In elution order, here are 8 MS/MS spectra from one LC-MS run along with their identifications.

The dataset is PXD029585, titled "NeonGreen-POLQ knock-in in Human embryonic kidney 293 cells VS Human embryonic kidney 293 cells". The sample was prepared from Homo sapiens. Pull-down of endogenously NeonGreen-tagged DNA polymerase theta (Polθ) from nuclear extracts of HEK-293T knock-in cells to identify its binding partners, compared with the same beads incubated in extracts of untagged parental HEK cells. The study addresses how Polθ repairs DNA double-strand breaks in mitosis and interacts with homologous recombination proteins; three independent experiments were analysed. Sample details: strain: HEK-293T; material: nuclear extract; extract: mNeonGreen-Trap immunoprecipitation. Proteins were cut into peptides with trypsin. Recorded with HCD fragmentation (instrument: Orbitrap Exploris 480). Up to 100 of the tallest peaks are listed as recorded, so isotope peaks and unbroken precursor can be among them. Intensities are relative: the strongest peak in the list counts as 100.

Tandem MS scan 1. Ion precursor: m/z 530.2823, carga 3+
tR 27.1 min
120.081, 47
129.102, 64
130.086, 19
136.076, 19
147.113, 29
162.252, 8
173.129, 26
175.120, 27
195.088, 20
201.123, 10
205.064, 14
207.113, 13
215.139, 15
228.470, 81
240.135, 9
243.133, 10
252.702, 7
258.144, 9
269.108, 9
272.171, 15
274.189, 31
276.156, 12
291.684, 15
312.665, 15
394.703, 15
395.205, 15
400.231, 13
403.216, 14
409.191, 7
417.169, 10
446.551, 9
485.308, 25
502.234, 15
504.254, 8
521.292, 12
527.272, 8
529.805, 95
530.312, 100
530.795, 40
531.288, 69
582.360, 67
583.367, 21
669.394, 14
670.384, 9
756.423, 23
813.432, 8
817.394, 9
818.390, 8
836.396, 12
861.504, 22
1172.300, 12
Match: KEKENGFSSPPQIK
P(correct): 90%
Theoretical neutral mass: 1587.8257 Da
Precursor error: -0.4 ppm
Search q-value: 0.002
Protein match: DNA topoisomerase 1 (TOP1, P11387)
Protein's organism: Homo sapiens
Fragment annotation: y5 = 582.360, y1-18 = 129.102, immonium F = 120.081, y1 = 147.113, y4 = 485.308, y7 = 756.423, y5+i = 583.367, y1-17 = 130.086, y5^2 = 291.684, y6 = 669.394, b2 = 258.144, b2-18 = 240.135

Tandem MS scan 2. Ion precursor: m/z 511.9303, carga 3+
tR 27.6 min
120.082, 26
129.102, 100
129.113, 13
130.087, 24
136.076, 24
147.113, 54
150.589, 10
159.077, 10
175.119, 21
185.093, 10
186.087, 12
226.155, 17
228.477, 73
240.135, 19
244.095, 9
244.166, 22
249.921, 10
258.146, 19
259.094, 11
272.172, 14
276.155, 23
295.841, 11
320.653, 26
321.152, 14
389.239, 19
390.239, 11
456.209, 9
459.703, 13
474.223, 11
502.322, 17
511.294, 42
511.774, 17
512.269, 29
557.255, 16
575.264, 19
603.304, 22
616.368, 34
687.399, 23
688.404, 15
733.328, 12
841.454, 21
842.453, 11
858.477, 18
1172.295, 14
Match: KEESTTGNANLLEK
P(correct): 99%
Theoretical neutral mass: 1532.7682 Da
Precursor error: +0.6 ppm
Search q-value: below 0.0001
Protein match: Nucleolar protein 8 (NOL8, Q76FK4)
Protein's organism: Homo sapiens
Fragment annotation: y1-18 = 129.102, y1 = 147.113, y5 = 616.368, y1-17 = 130.087, y6 = 687.399, y2 = 276.155, y8-17 = 841.454, b2 = 258.146, b5 = 575.264, b2-18 = 240.135, y3 = 389.239, y8 = 858.477, y4 = 502.322, b5-18 = 557.255, y6+i = 688.404, b9^2 = 459.703, internal-NA = 186.087, b7 = 733.328, internal-EE = 259.094, b4 = 474.223, y8-17+i = 842.453, y3+i = 390.239, internal-TG = 159.077, b3-18^2 = 185.093, b4-18 = 456.209

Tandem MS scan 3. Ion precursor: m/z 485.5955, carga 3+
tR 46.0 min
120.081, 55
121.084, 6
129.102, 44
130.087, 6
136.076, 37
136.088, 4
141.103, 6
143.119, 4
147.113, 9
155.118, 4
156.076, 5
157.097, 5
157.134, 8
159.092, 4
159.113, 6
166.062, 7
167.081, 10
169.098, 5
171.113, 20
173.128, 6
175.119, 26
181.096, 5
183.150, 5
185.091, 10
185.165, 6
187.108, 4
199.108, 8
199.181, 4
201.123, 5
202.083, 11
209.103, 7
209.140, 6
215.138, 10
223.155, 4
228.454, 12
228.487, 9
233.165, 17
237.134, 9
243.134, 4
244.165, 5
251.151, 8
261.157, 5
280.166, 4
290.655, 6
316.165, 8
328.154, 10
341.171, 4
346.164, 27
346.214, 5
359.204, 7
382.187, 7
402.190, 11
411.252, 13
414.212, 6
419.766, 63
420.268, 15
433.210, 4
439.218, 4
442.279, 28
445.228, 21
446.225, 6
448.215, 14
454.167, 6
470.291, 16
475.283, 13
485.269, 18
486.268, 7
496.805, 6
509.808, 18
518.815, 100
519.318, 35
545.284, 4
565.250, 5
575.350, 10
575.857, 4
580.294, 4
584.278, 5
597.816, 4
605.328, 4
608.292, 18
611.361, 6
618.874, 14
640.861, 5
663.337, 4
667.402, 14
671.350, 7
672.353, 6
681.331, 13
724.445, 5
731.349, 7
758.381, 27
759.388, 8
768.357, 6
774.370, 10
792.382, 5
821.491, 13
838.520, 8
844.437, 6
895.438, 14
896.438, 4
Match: IFSVIHSNDPVAR
P(correct): 99%
Theoretical neutral mass: 1453.7678 Da
Precursor error: -2.1 ppm
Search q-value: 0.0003
Protein match: Integrator complex subunit 7 (INTS7, Q9NVH2)
Protein's organism: Homo sapiens
Fragment annotation: immonium F = 120.081, y4 = 442.279, y7 = 758.381, y1 = 175.119, a2 = 233.165, y8 = 895.438, y7+i = 759.388, y6 = 671.350, immonium F+i = 121.084, b2 = 261.157, y11^2 = 597.816, y8-18^2 = 439.218, y8+i = 896.438
Probably co-isolated: AHHVYPSLPTPLLRPSR [z=4] - b2 = 209.103, b3 = 346.164, y3 = 359.204, b4 = 445.228, b5 = 608.292, b7 = 792.382

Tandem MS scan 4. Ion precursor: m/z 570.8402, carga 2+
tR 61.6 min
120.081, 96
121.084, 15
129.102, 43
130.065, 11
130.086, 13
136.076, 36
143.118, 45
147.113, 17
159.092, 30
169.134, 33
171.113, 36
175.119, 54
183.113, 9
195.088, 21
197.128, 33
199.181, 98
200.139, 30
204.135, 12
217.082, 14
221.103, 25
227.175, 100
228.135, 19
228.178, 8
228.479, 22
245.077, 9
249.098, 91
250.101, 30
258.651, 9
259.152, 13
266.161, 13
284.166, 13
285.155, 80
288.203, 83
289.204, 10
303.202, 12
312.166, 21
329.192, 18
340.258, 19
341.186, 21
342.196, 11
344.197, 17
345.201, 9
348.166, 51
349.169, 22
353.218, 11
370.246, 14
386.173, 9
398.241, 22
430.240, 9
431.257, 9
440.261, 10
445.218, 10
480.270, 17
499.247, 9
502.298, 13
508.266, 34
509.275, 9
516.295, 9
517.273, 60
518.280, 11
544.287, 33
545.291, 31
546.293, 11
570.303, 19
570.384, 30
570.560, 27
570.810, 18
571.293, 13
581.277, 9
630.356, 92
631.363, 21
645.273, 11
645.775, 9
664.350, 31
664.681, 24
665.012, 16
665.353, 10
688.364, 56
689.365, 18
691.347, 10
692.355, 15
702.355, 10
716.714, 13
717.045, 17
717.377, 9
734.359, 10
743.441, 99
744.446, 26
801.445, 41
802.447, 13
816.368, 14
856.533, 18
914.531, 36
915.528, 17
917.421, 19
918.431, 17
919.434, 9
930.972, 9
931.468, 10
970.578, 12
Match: GINILISTPGR
P(correct): 99%
Theoretical neutral mass: 1139.6663 Da
Precursor error: -0.4 ppm
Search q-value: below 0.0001
Protein match: ATP-dependent DNA helicase DDX31 (DDX31, Q9H8H2)
Protein's organism: Homo sapiens
Fragment annotation: y7 = 743.441, y6 = 630.356, b3 = 285.155, y5 = 517.273, y1 = 175.119, a2 = 143.118, b2 = 171.113, y7+i = 744.446, b4 = 398.241, y6+i = 631.363, y3-17 = 312.166, internal-ILI = 340.258, y3 = 329.192, y8 = 856.533, a4 = 370.246, y9 = 970.578, y5+i = 518.280, y4 = 430.240

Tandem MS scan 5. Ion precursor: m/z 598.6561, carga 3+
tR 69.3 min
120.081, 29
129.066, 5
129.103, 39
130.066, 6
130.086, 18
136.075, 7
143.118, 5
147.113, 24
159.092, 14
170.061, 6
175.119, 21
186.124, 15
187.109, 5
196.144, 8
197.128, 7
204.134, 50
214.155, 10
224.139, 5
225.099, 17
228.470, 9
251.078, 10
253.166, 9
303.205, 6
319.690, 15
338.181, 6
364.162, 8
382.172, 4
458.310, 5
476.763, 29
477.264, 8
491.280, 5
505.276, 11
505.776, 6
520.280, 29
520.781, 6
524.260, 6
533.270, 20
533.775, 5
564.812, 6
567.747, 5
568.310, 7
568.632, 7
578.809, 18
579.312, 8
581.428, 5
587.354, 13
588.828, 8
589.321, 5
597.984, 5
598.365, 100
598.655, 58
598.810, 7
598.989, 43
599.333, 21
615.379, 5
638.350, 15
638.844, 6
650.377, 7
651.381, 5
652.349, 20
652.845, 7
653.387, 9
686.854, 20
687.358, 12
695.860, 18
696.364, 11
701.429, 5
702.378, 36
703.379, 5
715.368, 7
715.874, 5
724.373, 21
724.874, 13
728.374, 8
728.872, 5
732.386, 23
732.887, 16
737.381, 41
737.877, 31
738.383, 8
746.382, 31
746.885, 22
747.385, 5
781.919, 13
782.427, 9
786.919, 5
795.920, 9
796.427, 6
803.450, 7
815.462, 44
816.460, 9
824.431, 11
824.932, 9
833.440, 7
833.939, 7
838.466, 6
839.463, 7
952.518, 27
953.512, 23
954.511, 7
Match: IRPRDLEEFFSTVGK
P(correct): 99%
Theoretical neutral mass: 1792.9472 Da
Precursor error: -0.4 ppm
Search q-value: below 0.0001
Protein match: RNA-binding protein 39 (RBM39, Q14498)
Protein's organism: Homo sapiens
Fragment annotation: p^3 = 598.655, y2 = 204.134, p^3+i = 598.989, b12-18^2 = 737.381, y1-18 = 129.103, b12-18^2+i = 737.877, b12^2 = 746.382, immonium F = 120.081, y1 = 147.113, b12^2+i = 746.885, b3-18^2 = 175.119, b11-18^2 = 686.854, b10^2 = 652.349, b11^2 = 695.860, y1-17 = 130.086, b9^2 = 578.809, b5^2 = 319.690, y6 = 638.350, y2-18 = 186.124, b11-18^2+i = 687.358, b8^2 = 505.276, b11^2+i = 696.364, b14^2 = 824.431, b13^2 = 795.920, b14^2+i = 824.932, b2-17 = 253.166, b9^2+i = 579.312, b12-18^2+2i = 738.383, b10^2+i = 652.845, b8^2+i = 505.776, y3 = 303.205, b13^2+i = 796.427, b12^2+2i = 747.385, b13-18^2 = 786.919, y2-17 = 187.109, y5 = 491.280

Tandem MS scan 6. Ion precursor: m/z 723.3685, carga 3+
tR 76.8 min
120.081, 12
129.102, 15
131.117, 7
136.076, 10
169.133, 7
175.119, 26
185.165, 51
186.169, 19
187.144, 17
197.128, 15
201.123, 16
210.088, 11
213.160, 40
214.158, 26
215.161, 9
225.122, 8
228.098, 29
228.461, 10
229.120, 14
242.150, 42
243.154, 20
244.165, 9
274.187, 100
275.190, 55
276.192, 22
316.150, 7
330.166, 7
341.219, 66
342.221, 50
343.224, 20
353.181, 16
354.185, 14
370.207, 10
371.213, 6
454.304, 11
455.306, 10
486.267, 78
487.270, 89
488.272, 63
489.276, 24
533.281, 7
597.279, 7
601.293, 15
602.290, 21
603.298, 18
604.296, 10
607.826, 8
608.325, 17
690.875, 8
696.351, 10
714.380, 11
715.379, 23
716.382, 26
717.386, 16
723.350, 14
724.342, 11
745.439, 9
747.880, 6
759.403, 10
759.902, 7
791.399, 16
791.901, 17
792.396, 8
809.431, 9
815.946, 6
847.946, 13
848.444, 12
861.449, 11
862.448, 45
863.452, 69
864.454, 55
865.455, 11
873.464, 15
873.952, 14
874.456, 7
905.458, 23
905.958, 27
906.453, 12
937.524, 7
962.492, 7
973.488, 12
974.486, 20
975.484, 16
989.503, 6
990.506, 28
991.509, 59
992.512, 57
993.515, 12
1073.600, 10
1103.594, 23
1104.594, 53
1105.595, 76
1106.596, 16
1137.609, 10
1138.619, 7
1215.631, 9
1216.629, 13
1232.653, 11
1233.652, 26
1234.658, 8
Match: GSTLDLSDLEAEKLVM[Oxidation]FQR
P(correct): 90%
Theoretical neutral mass: 2167.0831 Da
Precursor error: +0.3 ppm
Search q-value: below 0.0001
Protein match: Stearoyl-CoA desaturase (SCD, O00767)
Protein's organism: Homo sapiens
Fragment annotation: b3-18 = 228.098, y15^2+i = 905.958, y1 = 175.119, y15^2 = 905.458, y13^2+i = 791.901, y13^2 = 791.399, y14^2 = 847.946, y14^2+i = 848.444, y15^2+2i = 906.453, immonium F = 120.081, y5 = 696.351, y9 = 1137.609, y13-64^2 = 759.403, y6 = 809.431, y6-64 = 745.439, y13^2+2i = 792.396, y13-64^2+i = 759.902, y4 = 597.279, y7 = 937.524, y9+i = 1138.619, y4-64 = 533.281, y12^2 = 747.880, y14-64^2 = 815.946

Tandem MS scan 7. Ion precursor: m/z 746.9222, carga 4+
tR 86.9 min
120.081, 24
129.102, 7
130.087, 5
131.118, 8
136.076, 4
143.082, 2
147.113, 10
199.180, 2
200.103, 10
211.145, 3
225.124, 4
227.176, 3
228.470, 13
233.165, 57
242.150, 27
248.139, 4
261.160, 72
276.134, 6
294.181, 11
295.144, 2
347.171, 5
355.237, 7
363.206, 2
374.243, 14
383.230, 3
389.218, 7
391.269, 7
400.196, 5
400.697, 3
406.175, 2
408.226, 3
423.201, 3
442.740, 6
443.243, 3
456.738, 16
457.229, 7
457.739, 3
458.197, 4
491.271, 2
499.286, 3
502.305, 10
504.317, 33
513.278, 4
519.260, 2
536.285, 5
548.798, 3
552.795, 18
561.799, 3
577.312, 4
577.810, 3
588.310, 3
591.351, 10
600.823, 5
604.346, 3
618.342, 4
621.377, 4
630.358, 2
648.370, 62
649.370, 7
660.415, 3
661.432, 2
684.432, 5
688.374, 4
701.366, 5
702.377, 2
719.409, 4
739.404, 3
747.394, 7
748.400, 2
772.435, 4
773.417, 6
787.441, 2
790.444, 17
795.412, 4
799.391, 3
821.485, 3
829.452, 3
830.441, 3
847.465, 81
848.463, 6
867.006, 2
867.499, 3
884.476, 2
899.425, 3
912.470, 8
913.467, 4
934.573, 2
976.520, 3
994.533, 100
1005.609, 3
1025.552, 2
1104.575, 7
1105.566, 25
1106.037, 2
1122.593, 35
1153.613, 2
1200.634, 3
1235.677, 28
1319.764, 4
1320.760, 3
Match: HVRYENLIAGVSGGVLSNLALHPLDLVK
P(correct): 90%
Theoretical neutral mass: 2983.6607 Da
Precursor error: -0.3 ppm
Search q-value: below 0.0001
Protein match: Solute carrier family 25 member 32 (SLC25A32, Q9H2D1)
Protein's organism: Homo sapiens
Fragment annotation: b7^2 = 456.738, y1 = 147.113, b7 = 912.470, y1-18 = 129.102, y6 = 684.432, y1-17 = 130.087, b6^2 = 400.196, b10^2 = 577.312, b7+i = 913.467, y12 = 1319.764, immonium Y = 136.076, b8^2 = 513.278, b9^2 = 548.798, b6 = 799.391, y9 = 1005.609, y7 = 821.485, b6^2+i = 400.697, y12+i = 1320.760, b10^2+i = 577.810, y19^3 = 630.358, b10 = 1153.613, b8 = 1025.552, a7 = 884.476, y8 = 934.573, y17^2 = 867.006

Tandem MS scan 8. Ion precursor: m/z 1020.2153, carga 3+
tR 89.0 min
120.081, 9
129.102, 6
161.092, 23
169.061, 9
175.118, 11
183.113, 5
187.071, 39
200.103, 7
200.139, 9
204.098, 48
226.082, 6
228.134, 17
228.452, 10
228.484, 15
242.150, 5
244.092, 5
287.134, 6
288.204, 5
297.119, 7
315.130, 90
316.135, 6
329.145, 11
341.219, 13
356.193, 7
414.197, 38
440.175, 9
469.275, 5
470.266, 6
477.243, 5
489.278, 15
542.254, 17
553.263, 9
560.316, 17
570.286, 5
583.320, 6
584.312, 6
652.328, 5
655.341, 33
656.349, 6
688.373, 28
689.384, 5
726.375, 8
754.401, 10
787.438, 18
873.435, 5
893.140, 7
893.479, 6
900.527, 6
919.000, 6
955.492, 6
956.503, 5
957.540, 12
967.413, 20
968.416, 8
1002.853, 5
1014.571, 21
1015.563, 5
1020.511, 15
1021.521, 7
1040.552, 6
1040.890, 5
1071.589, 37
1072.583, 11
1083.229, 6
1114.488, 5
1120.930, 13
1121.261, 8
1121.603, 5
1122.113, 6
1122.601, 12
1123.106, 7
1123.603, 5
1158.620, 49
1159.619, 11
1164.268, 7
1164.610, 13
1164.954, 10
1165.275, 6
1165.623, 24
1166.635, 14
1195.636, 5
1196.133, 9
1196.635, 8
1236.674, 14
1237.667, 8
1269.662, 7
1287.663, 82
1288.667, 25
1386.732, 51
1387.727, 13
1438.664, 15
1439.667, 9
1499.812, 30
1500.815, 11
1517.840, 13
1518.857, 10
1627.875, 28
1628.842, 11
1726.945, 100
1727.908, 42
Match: QAEQLVFPLEKEEPAIAPIEHVLSGWK
P(correct): 90%
Theoretical neutral mass: 3057.6175 Da
Precursor error: +2.1 ppm
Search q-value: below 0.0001
Protein match: U3 small nucleolar RNA-associated protein 14 homolog A (UTP14A, Q9BVJ6)
Protein's organism: Homo sapiens
Fragment annotation: y14-18 = 1499.812, y10 = 1165.623, y11 = 1236.674, y10+i = 1166.635, y14 = 1517.840, y15-18 = 1628.842, y14-18+i = 1500.815, b3 = 329.145, b5-17 = 553.263, y21^2+i = 1196.133, immonium F = 120.081, b4-17 = 440.175, y21^2+2i = 1196.635, y11+i = 1237.667, b2 = 200.103, y10^2 = 583.320, y1-18 = 129.102, y8 = 955.492, y4 = 477.243, y8+i = 956.503, b6-17 = 652.328, b5 = 570.286, y21^2 = 1195.636